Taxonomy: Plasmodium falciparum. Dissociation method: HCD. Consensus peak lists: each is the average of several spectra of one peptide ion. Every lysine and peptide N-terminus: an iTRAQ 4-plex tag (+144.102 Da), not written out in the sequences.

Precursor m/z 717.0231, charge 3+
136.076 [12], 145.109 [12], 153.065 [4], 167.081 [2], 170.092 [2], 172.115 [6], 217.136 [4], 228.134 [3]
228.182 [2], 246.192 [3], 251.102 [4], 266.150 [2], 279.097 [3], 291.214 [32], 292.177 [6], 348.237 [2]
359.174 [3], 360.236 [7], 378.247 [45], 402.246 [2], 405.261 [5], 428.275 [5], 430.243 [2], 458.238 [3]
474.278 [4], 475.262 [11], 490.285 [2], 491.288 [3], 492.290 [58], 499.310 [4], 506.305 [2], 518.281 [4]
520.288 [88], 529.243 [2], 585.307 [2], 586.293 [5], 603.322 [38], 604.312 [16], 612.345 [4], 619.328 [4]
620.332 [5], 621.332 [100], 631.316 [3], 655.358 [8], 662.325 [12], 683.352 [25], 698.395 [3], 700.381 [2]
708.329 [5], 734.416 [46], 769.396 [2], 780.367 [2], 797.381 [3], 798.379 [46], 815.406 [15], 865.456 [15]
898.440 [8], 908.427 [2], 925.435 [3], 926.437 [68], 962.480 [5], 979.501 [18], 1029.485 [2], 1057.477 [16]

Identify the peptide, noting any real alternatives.
  FIDYDQMINMIENSK | almost certain

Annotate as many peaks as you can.
m/z 621.33: y4+
m/z 520.29: b3+
m/z 926.44: b6+
m/z 492.29: y3+
m/z 798.38: b5+
m/z 734.42: y5+
m/z 378.25: y2+
m/z 603.32: y4-H2O+
m/z 291.21: y1+
m/z 683.35: b4+
m/z 979.50: y7+
m/z 1057.48: b7+
m/z 865.46: y6+
m/z 145.11: intact tag
m/z 136.08: imm. Y
m/z 475.26: y3-NH3+
m/z 898.44: a6+
m/z 655.36: a4+
m/z 360.24: y2-H2O+
m/z 292.18: b1+
m/z 405.26: b2+
m/z 962.48: y7-NH3+
m/z 474.28: y3-H2O+
m/z 251.10: internal-DY-CO
m/z 228.13: internal-IN
m/z 359.17: internal-MIN
m/z 279.10: internal-DY
m/z 908.43: b6-H2O+
m/z 780.37: b5-H2O+
m/z 1029.49: a7+

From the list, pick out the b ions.
b1, b2, b3, b4, b5, b6 and b7.